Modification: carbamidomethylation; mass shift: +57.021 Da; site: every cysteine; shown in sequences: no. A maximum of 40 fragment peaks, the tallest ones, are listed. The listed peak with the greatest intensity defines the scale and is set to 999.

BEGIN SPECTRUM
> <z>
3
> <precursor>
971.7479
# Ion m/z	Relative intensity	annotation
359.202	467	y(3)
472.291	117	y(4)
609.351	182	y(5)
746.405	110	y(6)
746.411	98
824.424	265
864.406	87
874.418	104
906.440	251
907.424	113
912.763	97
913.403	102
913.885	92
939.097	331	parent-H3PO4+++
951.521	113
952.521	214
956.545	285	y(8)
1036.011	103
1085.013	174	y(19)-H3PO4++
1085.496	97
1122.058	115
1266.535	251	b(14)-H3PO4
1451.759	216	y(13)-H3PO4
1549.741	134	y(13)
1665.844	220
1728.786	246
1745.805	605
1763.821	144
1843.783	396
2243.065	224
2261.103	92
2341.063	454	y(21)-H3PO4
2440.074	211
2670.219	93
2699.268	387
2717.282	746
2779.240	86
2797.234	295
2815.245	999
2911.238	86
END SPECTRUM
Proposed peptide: SGSGSVGN[+0.9840]GS[+79.9663]SRYSPSQNS[+79.9663]PIHHIPSR
Certainty: 90%
Calculated monoisotopic mass: 2912.2240 Da
Cleavages seen: 6 of 26
Taxon: Homo sapiens
Precursor neutral mass: 2912.222 Da
Order not fixed by the main ion series: S1-S14, P15-S19, P20-I21, P25-R27

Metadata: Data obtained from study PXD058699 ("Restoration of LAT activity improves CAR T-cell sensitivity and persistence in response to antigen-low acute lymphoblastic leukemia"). Sample from Homo sapiens. Proteolysis: trypsin. The spectra were recorded on Q Exactive HF-X. Multiply charged fragments may be listed at their singly charged m/z, since the data were charge-deconvoluted.